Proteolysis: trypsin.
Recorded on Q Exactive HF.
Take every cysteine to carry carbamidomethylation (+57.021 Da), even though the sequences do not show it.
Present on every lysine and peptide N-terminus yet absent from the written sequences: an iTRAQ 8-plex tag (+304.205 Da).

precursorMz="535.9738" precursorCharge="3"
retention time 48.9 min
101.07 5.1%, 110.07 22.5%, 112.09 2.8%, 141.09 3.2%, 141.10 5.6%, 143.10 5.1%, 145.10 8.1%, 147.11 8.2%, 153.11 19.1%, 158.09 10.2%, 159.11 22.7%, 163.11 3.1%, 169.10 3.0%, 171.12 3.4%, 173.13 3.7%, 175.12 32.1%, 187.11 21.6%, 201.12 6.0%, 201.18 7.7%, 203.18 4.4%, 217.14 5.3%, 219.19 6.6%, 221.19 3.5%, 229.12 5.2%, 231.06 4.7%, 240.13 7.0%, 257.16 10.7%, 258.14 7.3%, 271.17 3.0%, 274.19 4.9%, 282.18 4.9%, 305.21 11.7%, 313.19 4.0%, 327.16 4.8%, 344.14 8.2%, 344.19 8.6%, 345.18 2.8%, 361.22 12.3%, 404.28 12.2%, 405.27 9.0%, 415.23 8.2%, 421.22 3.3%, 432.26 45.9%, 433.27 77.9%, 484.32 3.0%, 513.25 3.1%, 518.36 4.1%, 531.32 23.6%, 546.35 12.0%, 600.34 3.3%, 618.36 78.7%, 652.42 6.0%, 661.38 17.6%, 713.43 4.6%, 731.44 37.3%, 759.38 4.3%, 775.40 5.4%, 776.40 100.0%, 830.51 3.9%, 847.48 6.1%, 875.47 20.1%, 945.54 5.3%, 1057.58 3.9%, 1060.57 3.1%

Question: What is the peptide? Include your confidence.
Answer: QIDDVLSVASVR (prob. 99%)

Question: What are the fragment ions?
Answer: 101.07 (Imm-Q); 112.09 (Imm-R-NH3); 158.09 (y1-NH3); 159.11 (internal SV-CO); 169.10 (internal SV-H2O); 173.13 (internal LS-CO); 175.12 (y1); 187.11 (internal SV); 201.12 (internal LS); 229.12 (internal ID); 231.06 (internal DD); 240.13 (internal SVA-H2O); 257.16 (y2-NH3); 258.14 (internal SVA); 274.19 (y2); 344.14 (internal IDD); 344.19 (y3-NH3); 345.18 (internal SVAS); 361.22 (y3); 405.27 (a1); 415.23 (y4-NH3); 432.26 (y4); 433.27 (b1); 518.36 (a2); 531.32 (y5); 546.35 (b2); 600.34 (y6-H2O); 618.36 (y6); 661.38 (b3); 713.43 (y7-H2O); 731.44 (y7); 759.38 (b4-NH3); 776.40 (b4); 830.51 (y8); 847.48 (a5); 875.47 (b5); 945.54 (y9); 1057.58 (b7-H2O); 1060.57 (y10)

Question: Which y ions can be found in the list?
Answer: y1, y2, y3, y4, y5, y6, y7, y8, y9 and y10.

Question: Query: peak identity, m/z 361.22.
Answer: The m/z 361.22 peak is y3, meaning the last 3 residues (SVR), charge 1+.